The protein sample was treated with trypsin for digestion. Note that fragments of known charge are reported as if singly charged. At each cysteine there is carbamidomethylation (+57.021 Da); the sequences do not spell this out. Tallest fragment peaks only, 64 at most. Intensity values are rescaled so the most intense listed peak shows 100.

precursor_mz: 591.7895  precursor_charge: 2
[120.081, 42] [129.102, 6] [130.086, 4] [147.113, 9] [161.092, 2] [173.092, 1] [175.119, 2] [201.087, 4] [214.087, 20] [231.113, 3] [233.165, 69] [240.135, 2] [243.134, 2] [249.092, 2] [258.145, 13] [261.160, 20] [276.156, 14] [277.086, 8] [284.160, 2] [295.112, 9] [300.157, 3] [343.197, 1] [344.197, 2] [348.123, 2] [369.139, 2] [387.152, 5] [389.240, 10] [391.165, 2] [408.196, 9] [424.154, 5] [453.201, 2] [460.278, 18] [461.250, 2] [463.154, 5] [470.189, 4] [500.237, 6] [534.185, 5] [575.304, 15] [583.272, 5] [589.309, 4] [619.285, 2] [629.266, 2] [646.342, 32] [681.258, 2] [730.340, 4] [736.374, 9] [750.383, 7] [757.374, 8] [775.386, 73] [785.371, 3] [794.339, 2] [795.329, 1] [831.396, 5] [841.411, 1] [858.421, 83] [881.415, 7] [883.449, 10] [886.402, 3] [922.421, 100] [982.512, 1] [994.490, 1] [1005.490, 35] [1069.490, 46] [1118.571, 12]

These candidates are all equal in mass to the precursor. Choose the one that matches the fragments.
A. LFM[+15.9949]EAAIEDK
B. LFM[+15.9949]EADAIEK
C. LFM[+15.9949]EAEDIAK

B, that is, LFM[+15.9949]EADAIEK. Ion types: b and y; matched: 8 for A, 12 for B and 8 for C.

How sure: near certain
Marked peaks:
120.081: imm(F)
129.102: y1-H2O
130.086: y1-NH3
147.113: y1
173.092: EA-CO internal
201.087: EA internal
233.165: a2
243.134: IE internal
249.092: M[+15.9949]E-CO internal
258.145: y2-H2O
261.160: b2
276.156: y2
277.086: M[+15.9949]E internal
295.112: FM[+15.9949] internal
300.157: DAI internal
344.197: b3-CH4SO
348.123: M[+15.9949]EA internal
387.152: EADA internal
389.240: y3
408.196: b3
424.154: FM[+15.9949]E internal
453.201: y8-NH3++
460.278: y4
463.154: M[+15.9949]EAD internal
575.304: y5
583.272: prec-NH3++
646.342: y6
730.340: b7-CH4SO
757.374: y7-H2O
775.386: y7
794.339: b7
858.421: y8-CH4SO
922.421: y8
1005.490: y9-CH4SO
1069.490: y9